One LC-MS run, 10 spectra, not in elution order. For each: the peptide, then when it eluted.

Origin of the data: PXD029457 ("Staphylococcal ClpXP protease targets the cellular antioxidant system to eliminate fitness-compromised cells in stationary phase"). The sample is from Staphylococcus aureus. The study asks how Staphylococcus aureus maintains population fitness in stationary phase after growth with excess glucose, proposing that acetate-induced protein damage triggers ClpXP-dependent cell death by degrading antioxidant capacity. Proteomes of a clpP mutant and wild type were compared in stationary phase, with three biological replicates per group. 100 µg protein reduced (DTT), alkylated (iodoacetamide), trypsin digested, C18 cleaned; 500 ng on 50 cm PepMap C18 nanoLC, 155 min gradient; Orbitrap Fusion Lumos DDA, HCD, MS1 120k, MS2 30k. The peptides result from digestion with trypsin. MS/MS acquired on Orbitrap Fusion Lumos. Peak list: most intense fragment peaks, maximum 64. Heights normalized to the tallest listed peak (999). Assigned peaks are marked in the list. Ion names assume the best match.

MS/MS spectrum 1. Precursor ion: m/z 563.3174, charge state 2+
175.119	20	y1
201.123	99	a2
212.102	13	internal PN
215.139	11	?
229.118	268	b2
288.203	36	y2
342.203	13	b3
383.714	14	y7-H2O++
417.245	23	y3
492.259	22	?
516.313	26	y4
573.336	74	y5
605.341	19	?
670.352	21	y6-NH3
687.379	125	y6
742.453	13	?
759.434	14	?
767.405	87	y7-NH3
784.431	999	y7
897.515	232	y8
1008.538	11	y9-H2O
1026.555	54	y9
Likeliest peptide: VELPNGVELR
Conf.: high
RT: 53.6 min

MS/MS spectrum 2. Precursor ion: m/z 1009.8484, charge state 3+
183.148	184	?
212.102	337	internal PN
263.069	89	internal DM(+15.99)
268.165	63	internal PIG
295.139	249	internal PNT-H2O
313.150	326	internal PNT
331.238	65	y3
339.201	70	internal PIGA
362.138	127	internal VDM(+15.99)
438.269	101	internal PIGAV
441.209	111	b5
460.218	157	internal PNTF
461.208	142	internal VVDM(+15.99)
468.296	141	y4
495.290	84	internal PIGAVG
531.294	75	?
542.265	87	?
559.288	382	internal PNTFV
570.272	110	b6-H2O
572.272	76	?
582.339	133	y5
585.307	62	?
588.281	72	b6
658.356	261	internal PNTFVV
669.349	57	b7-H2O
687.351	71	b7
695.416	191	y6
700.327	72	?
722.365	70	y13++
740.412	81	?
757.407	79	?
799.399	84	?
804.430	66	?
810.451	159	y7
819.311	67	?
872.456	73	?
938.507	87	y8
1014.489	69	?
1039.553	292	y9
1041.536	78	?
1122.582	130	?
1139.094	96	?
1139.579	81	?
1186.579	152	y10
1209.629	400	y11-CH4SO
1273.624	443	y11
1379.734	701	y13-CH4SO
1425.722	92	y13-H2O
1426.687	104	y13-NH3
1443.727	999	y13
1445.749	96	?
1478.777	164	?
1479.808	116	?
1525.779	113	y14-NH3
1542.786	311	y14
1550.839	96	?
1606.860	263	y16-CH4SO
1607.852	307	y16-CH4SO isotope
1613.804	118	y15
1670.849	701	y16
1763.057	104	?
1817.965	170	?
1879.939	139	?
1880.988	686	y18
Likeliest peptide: GAPNTFVVVDM(+15.99)PIGAVGISM(+15.99)TQDLNHALK
Conf.: high
RT: 101.1 min

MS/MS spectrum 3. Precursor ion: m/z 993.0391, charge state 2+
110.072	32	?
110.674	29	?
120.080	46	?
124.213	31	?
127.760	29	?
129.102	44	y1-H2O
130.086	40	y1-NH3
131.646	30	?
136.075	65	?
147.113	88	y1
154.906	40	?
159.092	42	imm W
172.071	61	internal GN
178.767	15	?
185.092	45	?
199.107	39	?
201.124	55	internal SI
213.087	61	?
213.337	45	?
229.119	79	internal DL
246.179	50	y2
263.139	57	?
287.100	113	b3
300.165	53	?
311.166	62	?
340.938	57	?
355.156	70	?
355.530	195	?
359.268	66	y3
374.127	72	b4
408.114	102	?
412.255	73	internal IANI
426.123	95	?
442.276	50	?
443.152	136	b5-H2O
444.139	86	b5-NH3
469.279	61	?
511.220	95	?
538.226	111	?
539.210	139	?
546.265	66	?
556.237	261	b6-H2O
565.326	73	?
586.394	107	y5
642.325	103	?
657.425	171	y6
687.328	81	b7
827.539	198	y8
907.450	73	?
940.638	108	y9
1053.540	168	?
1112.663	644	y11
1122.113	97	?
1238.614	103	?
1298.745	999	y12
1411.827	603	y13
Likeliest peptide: DGNSSIIWGDLGIANILVK
Conf.: high
RT: 131.3 min

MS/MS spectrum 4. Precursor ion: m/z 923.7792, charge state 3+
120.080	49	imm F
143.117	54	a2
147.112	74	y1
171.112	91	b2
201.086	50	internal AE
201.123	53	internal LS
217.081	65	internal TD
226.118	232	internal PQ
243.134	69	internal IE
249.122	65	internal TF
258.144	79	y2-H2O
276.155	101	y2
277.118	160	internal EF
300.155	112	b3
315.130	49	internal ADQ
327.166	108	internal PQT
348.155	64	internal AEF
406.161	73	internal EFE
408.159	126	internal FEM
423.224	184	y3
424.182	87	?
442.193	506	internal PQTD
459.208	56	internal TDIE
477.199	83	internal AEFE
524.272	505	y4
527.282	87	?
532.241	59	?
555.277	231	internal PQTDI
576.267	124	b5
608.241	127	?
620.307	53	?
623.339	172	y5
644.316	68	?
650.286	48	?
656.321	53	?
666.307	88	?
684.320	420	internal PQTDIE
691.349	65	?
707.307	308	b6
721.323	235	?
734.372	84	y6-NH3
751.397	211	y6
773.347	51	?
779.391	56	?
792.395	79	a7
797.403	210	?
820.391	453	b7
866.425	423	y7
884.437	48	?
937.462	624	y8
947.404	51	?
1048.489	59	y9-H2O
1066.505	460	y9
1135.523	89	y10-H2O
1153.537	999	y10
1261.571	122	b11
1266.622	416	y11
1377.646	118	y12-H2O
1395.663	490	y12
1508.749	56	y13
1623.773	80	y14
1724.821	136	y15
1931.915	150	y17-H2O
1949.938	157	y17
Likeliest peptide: VAEFEMLPQTDIELSEADQVTFEK
Conf.: high
RT: 119.8 min

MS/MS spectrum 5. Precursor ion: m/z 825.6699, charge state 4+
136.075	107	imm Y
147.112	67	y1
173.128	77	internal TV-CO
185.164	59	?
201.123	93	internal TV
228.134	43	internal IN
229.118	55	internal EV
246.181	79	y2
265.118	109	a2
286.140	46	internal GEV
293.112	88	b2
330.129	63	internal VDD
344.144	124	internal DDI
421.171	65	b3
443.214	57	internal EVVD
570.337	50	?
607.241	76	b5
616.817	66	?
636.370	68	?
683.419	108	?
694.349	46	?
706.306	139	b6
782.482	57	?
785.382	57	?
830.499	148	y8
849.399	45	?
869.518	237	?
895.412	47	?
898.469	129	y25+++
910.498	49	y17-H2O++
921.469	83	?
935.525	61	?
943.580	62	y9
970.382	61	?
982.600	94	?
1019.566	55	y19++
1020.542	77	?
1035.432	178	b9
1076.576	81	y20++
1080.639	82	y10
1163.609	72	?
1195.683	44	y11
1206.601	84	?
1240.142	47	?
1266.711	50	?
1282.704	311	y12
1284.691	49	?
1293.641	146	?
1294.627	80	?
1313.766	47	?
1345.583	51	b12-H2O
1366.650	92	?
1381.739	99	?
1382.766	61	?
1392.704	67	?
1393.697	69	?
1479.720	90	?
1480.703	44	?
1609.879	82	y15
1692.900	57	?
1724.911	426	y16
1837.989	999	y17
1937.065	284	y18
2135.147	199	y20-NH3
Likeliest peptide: YEQGEVVDDINTVIDDLVSDHIATGELLVK
Conf.: high
RT: 133.1 min

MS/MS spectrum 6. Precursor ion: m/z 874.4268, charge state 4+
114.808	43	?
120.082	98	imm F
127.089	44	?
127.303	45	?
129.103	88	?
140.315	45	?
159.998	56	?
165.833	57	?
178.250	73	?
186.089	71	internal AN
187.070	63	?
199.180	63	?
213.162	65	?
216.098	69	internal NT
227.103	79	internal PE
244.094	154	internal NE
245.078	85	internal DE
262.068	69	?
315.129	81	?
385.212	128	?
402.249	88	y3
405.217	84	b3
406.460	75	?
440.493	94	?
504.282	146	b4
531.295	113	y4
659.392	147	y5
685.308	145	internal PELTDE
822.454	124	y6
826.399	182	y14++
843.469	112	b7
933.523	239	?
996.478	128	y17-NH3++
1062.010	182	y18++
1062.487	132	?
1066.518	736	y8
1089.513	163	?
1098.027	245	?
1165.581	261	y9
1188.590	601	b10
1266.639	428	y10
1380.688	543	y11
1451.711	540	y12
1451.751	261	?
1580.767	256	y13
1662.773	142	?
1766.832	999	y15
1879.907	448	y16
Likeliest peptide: FKEVPELTDEIANELDAEANTVDEYKENLR
Conf.: high
RT: 117.1 min

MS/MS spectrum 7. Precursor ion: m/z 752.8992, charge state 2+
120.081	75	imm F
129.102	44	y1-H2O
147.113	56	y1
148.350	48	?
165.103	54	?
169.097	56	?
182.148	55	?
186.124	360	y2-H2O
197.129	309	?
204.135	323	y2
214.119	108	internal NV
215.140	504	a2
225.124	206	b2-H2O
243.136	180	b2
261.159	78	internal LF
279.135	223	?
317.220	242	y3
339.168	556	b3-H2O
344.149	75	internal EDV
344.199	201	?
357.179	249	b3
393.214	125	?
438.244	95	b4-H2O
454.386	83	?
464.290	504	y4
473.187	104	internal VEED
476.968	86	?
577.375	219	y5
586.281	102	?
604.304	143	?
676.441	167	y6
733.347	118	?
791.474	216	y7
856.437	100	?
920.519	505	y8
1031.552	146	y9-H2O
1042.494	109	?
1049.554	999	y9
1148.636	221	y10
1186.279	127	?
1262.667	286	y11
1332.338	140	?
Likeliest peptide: ELNVEEDVLFLGK
Conf.: high
RT: 112.2 min

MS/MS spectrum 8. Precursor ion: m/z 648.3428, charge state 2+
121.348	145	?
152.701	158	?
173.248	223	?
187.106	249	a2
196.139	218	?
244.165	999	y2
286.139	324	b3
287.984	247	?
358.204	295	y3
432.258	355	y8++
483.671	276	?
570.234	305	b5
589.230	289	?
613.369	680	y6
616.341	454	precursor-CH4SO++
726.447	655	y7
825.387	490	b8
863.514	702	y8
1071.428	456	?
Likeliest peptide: DVAM(+15.99)HIAAINPK
Conf.: high
RT: 25.7 min

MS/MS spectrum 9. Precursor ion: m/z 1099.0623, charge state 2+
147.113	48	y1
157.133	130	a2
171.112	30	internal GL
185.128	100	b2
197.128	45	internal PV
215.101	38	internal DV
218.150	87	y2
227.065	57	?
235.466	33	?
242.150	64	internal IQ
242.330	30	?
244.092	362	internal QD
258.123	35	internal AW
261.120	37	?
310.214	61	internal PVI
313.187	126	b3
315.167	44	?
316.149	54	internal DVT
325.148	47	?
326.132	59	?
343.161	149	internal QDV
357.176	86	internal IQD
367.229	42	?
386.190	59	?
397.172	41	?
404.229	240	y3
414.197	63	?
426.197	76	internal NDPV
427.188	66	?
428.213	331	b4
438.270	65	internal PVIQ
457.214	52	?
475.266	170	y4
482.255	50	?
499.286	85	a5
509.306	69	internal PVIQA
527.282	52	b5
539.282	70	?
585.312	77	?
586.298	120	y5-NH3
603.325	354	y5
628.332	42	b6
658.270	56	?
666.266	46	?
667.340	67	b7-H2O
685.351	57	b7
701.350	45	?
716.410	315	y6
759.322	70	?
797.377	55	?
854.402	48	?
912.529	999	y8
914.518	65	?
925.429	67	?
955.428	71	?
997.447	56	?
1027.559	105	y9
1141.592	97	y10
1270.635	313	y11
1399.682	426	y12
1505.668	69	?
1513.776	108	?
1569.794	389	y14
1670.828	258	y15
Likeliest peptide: AIQDVTGLEENDPVIQAWAK
Conf.: high
RT: 113.0 min

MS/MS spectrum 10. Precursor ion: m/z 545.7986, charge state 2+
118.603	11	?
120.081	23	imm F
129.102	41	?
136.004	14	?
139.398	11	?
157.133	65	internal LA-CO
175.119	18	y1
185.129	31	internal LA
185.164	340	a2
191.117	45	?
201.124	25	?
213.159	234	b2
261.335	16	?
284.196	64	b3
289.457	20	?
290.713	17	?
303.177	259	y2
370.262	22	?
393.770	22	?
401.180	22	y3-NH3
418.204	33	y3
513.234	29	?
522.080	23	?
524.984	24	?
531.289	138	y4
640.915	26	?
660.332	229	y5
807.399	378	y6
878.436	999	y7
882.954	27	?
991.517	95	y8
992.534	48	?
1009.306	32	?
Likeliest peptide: VLAFEIDQR
Conf.: high
RT: 53.2 min